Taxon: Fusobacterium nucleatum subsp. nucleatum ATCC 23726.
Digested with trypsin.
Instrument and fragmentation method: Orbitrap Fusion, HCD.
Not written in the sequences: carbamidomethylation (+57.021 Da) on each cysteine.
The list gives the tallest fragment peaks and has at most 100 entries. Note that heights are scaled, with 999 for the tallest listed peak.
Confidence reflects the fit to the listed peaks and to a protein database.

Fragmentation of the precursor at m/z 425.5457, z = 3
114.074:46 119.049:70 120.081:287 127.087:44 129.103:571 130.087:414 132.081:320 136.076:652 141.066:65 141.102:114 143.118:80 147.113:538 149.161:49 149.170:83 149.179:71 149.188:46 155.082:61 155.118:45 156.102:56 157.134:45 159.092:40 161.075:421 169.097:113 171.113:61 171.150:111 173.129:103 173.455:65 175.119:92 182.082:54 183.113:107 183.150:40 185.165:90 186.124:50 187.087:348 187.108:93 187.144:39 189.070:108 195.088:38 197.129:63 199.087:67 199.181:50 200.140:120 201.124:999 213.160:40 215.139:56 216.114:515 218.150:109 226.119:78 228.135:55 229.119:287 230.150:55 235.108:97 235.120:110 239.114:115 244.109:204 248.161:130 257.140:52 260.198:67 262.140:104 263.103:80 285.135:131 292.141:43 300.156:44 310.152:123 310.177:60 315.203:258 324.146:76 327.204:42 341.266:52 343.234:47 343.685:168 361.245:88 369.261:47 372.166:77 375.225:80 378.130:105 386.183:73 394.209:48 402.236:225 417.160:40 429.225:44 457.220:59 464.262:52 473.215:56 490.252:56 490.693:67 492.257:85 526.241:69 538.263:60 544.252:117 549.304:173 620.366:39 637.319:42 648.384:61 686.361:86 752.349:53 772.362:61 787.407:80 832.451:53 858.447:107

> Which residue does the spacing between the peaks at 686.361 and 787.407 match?
A gap of 101.046 fits threonine (T), residue mass 101.048.

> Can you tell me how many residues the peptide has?
Residues: 12.

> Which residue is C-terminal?
Residue: lysine (K).

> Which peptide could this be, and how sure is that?
GMDIATHFSPAK (0.99)

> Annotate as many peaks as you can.
147.11 is y1 | 218.15 is y2 | 315.20 is y3 | 402.24 is y4 | 549.30 is y5 | 686.36 is y6 | 343.69 is y6(2+) | 787.41 is y7 | 394.21 is y7(2+) | 858.45 is y8 | 189.07 is b2 | 129.10 is y1-H2O | 130.09 is y1-NH3 | 200.14 is y2-H2O | 201.12 is y2-NH3 | 161.08 is a2 | 292.14 is internal-ATH-H2O | 300.16 is internal-DIA | 310.15 is internal-ATH | 372.17 is internal-HFS | 386.18 is internal-THF | 457.22 is internal-ATHF | 473.22 is internal-THFS | 120.08 is Imm-F
Likely co-fragmented peptide: VDFDLDK, 2+, precursor 426.21. Ions: 262.14 is y2 | 375.23 is y3 | 490.25 is y4 | 637.32 is y5 | 752.35 is y6